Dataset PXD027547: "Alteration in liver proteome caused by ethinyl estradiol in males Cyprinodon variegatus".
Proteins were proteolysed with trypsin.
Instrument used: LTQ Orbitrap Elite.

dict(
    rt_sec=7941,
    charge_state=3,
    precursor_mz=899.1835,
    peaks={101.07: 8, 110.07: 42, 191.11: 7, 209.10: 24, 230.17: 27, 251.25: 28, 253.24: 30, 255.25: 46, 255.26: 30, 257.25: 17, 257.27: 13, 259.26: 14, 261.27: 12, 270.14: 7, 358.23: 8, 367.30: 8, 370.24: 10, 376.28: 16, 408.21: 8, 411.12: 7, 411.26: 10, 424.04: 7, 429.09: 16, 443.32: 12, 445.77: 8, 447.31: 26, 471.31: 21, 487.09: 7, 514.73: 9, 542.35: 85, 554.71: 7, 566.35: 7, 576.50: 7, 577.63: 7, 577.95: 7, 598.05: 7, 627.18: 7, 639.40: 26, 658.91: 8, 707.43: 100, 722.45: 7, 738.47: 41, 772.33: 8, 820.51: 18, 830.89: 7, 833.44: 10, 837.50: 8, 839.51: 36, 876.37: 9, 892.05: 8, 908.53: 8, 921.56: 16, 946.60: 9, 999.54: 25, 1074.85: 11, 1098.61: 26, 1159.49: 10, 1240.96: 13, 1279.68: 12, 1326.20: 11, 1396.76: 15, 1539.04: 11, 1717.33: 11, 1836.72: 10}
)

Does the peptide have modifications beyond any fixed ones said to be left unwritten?
Modified: yes (a TMT 6/10/11-plex tag on the N-terminus, carbamidomethylation on C8 and a TMT 6/10/11-plex tag on K22).

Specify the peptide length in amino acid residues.
Length: 22 residues.

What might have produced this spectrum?
1. (tmt)-GAIAPVTC(cam)VQAVHAAVTLPYAK(tmt) - 99%

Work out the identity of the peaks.
y1	376.28
y2	447.31
y4	707.43
y5	820.51
y6	921.56
b2	358.23
b3	471.31
b4	542.35
b5	639.40
b6	738.47
b7	839.51
b8	999.54
b9	1098.61
b12	1396.76
a3	443.32
HA internal	209.10
VTLP internal	411.26
Imm-Q	101.07
Imm-H	110.07
cleaved tag	230.17

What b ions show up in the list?
b2, b3, b4, b5, b6, b7, b8, b9 and b12.

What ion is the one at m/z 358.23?
The peak at m/z 358.23 belongs to b2, i.e. the first 2 residues (GA), charge 1+.